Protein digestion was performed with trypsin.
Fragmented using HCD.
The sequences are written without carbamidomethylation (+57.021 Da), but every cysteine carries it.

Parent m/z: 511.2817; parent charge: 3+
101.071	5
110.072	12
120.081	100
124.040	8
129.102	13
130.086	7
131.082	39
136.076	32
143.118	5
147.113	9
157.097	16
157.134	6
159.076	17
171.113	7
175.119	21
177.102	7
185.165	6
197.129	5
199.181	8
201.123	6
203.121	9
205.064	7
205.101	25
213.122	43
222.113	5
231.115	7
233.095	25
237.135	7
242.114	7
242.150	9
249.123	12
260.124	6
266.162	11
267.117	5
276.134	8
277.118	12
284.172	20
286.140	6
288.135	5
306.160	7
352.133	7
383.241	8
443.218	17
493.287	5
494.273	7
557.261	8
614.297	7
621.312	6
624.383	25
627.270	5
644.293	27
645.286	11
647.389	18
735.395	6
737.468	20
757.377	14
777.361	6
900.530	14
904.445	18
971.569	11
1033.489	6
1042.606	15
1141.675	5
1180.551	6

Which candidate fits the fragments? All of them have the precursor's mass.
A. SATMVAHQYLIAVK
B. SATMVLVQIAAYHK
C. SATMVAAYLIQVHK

Chosen: C (SATMVAAYLIQVHK).

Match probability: 0.99
Peaks accounted for: 147.113 y1 +K; 284.172 y2 +H; 383.241 y3 +V; 624.383 y5 +IQ; 737.468 y6 +L; 900.530 y7 +Y; 971.569 y8 +A; 1042.606 y9 +A; 1141.675 y10 +V; 159.076 b2 +SA; 260.124 b3 +T; 129.102 y1-H2O; 130.086 y1-NH3; 266.162 y2-H2O; 493.287 y4-H2O; 494.273 y4-NH3; 242.114 b3-H2O; 614.297 b7-H2O; 777.361 b8-H2O; 131.082 a2; 242.150 VAA internal; 101.071 imm. Q; 110.072 imm. H; 136.076 imm. Y